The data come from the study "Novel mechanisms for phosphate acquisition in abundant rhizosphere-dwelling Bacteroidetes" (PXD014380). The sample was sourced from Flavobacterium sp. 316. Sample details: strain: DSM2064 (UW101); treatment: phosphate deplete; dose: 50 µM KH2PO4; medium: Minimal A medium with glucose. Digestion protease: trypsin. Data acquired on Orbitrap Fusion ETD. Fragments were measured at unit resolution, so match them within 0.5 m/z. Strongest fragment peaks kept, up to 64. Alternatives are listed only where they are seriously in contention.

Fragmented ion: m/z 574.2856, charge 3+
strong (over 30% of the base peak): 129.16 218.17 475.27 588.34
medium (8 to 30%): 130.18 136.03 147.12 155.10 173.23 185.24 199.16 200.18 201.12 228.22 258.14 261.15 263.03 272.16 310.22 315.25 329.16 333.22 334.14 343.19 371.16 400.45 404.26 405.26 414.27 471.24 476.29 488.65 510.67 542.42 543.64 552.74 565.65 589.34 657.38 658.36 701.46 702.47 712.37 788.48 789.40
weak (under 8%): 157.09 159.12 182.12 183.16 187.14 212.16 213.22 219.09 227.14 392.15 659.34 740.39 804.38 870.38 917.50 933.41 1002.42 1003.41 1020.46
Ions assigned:
mz,ion
129.16,y1-18
588.34,y6
218.17,y2
475.27,y5
147.12,y1
200.18,b2
404.26,y4
589.34,y6 isotope
657.38,b7
333.22,y3
701.46,y7
476.29,y5 isotope
788.48,y8
471.24,b5
542.42,b6
136.03,b3^2
658.36,b7 isotope
315.25,y3-18
329.16,b7^2
510.67,b10^2
702.47,y7 isotope
183.16,b2-17
1002.42,b10-18
933.41,b9
1020.46,b10
804.38,b8
917.50,y9
182.12,b2-18
Likeliest peptide: AKAEAADM(+15.99)Q(+0.98)SILAADAK (high, 99%)
Modifications: oxidation on M8 and deamidation on Q9 | Chemical formula: C71H121N19O28S | Theoretical neutral mass: 1719.8349 Da | Share of listed intensity explained: 61% | Cleavages seen: 14 of 16 | Precursor neutral mass: 1719.835 Da | Stretches of unproven order: A1-K2, E4-A5